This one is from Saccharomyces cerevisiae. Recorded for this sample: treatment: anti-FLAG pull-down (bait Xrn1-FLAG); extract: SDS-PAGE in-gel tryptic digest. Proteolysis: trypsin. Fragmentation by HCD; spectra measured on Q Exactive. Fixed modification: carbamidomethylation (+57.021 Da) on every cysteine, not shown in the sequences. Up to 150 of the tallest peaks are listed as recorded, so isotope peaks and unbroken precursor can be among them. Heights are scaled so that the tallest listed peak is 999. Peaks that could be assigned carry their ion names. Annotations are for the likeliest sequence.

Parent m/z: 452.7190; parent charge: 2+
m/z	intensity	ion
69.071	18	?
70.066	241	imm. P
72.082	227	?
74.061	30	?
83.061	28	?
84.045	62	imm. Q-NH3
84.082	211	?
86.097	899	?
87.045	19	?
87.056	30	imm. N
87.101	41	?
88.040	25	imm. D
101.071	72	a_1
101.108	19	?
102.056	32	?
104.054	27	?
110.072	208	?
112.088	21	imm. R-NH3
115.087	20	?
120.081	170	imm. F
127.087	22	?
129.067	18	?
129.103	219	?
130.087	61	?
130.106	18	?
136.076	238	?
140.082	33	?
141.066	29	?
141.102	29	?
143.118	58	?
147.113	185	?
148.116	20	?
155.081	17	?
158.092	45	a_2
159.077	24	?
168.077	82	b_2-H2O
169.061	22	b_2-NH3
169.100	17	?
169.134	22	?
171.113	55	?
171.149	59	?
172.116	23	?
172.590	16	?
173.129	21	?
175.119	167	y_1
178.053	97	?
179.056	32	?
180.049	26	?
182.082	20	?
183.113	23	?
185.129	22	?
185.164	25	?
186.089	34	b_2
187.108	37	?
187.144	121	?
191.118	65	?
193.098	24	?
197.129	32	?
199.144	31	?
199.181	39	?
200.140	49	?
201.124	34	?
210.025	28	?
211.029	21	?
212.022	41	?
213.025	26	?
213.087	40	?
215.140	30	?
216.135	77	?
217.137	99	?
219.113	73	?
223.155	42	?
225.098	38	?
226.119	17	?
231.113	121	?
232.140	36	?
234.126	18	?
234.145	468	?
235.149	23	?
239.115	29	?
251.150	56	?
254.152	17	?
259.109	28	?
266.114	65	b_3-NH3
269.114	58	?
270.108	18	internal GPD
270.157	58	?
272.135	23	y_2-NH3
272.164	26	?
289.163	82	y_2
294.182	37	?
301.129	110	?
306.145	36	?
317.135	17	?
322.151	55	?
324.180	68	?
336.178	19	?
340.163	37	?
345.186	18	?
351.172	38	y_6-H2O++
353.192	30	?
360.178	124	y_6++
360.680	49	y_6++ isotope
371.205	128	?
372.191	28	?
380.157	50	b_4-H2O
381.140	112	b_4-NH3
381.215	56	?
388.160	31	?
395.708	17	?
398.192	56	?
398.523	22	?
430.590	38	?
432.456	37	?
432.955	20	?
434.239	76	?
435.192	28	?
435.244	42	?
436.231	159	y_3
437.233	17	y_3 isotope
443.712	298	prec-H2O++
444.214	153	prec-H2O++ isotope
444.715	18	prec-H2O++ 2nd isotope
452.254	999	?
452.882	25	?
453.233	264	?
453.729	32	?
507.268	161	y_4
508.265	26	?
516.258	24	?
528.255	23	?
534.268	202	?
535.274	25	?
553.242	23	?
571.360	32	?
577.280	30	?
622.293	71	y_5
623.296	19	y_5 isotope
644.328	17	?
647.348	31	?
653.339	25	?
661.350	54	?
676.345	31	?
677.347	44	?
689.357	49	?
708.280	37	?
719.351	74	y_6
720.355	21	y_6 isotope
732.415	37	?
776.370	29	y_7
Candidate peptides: {"QGPDAFNR": "confident, 99%"}
Molecular formula: C38H57N13O13
Theoretical neutral mass: 903.4199 Da
Mass error: +3.9 ppm
Share of listed intensity explained: 24%
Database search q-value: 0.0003
Protein match: Nucleolar pre-ribosomal-associated protein 2 (URB2, P47108)
Residues: 893-900